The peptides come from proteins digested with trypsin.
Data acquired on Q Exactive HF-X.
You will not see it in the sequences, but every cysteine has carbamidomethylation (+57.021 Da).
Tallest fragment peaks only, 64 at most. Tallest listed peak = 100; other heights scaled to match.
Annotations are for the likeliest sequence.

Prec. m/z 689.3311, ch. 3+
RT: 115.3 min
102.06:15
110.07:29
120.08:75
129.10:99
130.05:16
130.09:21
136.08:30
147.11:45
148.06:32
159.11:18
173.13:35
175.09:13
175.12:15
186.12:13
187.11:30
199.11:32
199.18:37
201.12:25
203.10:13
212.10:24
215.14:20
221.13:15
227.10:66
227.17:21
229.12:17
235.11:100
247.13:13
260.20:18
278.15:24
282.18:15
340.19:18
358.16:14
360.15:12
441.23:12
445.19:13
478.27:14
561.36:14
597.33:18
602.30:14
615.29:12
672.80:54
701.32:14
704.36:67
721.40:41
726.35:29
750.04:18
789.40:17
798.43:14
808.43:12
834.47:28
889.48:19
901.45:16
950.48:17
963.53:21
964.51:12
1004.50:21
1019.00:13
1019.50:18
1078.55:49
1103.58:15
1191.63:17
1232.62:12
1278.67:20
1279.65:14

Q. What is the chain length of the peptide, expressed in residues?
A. A total of 18 residues.

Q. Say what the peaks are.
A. 147.11 -> y1 +K, 278.15 -> y2 +M, 478.27 -> y4 +SI, 704.36 -> y6 +PE, 889.48 -> y8 +GK, 1004.50 -> y9 +D, 1103.58 -> y10 +V, 1232.62 -> y11 +E, 789.40 -> y14^2 +LTM, 360.15 -> b3 +DFP, 129.10 -> y1-H2O, 130.09 -> y1-NH3, 672.80 -> b12-H2O^2, 235.11 -> a2, 340.19 -> int PEL, 441.23 -> int PELT, 701.32 -> int PELTME, 102.06 -> imm E, 120.08 -> imm F

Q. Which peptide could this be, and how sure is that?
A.
1) DFPELTMEVDGKPESIMK	very high, 99%

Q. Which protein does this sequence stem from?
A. H(+)-transporting two-sector ATPase (DPMN_076051, A0A9D3YIE1, Dreissena polymorpha), residues 295 to 312.